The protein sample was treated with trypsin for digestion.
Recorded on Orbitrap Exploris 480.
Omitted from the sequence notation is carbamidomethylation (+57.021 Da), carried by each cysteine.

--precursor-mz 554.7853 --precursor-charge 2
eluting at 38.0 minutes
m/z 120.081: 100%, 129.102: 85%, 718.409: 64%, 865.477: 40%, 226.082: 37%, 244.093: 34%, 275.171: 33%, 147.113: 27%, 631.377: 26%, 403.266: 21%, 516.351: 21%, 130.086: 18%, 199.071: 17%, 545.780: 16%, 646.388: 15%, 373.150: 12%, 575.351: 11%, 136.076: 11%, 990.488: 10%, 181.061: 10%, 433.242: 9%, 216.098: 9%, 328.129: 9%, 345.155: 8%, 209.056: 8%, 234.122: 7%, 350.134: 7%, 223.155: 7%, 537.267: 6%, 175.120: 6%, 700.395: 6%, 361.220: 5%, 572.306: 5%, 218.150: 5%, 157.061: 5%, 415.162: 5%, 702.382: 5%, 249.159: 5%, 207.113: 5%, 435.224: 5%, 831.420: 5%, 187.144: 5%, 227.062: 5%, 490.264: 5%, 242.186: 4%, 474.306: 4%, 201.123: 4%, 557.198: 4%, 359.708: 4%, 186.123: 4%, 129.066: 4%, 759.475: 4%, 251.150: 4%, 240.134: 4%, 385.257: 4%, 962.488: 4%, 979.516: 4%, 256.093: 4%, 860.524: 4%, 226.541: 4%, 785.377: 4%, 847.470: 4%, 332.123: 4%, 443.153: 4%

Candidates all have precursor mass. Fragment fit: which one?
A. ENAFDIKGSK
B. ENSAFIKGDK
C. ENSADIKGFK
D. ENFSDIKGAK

D; ENFSDIKGAK. Matches (b and y ions) = 6 for A, 6 for B, 6 for C and 13 for D.

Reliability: 99%
Matched peaks:
147.113: y1
218.150: y2
275.171: y3
403.266: y4
516.351: y5
631.377: y6
718.409: y7
359.708: y7²⁺
865.477: y8
433.242: y8²⁺
979.516: y9
490.264: y9²⁺
244.093: b2
129.102: y1-H2O
130.086: y1-NH3
201.123: y2-NH3
385.257: y4-H2O
700.395: y7-H2O
847.470: y8-H2O
962.488: y9-NH3
226.082: b2-H2O
373.150: b3-H2O
216.098: a2
545.780: precursor-H2O²⁺
129.066: int GA
186.123: int KG
242.186: int IK
332.123: int FSD-H2O
350.134: int FSD
120.081: Imm-F